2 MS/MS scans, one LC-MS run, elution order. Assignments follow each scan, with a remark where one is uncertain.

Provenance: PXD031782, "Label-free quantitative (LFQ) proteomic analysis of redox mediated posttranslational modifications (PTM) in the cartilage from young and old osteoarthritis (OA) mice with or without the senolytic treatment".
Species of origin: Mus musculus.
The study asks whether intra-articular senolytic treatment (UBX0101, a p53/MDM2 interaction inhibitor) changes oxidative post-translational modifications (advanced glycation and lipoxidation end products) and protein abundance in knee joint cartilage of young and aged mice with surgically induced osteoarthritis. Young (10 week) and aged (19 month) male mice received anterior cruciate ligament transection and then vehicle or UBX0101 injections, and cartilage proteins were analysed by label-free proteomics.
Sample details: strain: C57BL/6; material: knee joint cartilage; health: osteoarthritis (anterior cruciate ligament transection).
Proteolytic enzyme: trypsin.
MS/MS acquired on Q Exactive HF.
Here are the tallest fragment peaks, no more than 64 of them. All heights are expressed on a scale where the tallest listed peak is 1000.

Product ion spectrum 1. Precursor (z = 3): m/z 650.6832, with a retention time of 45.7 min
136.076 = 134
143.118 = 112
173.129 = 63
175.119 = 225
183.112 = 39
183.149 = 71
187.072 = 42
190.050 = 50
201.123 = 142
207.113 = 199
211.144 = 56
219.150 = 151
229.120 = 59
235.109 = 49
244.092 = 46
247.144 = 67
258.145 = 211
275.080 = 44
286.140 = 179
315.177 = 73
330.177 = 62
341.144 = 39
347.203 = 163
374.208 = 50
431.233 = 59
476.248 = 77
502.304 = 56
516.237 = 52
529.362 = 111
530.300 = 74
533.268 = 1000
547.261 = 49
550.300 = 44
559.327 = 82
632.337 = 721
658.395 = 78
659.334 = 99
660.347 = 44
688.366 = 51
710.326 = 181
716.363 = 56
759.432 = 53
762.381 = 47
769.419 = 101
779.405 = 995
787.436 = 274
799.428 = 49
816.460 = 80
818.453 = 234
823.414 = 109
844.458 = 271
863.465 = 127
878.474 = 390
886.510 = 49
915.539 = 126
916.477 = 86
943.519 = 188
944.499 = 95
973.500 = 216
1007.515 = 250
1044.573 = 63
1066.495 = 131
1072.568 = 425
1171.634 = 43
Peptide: unassigned

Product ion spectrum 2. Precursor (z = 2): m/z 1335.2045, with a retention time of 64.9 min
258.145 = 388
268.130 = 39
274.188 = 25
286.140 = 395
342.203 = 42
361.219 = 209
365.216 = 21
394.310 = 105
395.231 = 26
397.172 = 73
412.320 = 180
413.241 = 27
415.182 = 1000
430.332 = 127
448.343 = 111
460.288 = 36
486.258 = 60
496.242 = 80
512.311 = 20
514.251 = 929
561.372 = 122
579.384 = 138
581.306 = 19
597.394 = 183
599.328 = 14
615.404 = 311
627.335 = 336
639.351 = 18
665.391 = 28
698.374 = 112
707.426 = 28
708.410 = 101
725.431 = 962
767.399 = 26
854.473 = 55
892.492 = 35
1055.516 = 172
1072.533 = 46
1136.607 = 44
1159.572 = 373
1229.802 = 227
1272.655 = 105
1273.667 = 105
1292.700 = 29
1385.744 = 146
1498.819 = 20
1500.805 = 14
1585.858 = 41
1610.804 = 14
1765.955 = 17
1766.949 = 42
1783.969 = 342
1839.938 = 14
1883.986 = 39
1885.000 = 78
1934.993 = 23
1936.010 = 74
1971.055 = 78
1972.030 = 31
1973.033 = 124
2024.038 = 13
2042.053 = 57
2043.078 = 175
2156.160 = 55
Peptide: none found